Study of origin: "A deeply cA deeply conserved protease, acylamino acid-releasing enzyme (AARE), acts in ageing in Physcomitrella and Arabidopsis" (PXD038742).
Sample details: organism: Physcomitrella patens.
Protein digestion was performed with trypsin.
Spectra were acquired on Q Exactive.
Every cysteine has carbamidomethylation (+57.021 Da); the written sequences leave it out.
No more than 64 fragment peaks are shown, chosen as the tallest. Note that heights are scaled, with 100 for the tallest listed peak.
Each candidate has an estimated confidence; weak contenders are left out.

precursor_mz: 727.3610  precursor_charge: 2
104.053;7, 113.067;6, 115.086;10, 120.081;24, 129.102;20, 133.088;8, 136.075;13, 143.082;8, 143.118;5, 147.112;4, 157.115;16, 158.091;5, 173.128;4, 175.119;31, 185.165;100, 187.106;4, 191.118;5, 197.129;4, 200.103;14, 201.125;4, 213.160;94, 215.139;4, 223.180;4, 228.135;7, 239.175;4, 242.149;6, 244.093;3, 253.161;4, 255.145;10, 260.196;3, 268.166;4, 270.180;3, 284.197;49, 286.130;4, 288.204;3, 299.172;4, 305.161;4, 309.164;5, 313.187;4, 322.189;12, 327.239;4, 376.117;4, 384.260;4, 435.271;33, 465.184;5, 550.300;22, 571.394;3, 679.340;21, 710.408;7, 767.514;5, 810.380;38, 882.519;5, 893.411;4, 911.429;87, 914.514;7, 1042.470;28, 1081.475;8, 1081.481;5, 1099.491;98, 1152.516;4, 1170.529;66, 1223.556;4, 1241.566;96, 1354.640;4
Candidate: VLAAGMTMEDIFR
Conf.: near certain
Mass error: -2.1 ppm | Intensity explained: 81% | Source protein: Flotillin-like (LOC112279434, A0A2K1KVH5) | Protein positions: 108-120 | Observed mass: 1452.707 Da | Residues whose order the peaks leave open: none
Peak labels: 104.053 [Imm-M] | 115.086 [int(AA-28)] | 120.081 [Imm-F] | 143.082 [int(AA)] | 158.091 [y1-17] | 175.119 [y1] | 185.165 [a2] | 200.103 [int(AAG)] | 213.160 [b2] | 284.197 [b3] | 305.161 [y2-17] | 313.187 [int(LAAG)] | 322.189 [y2] | 376.117 [int(MED)] | 435.271 [y3] | 550.300 [y4] | 679.340 [y5] | 810.380 [y6] | 893.411 [y7-18] | 911.429 [y7] | 1042.470 [y8] | 1081.481 [y9-18] | 1099.491 [y9] | 1152.516 [y10-18] | 1170.529 [y10] | 1223.556 [y11-18] | 1241.566 [y11] | 1354.640 [y12]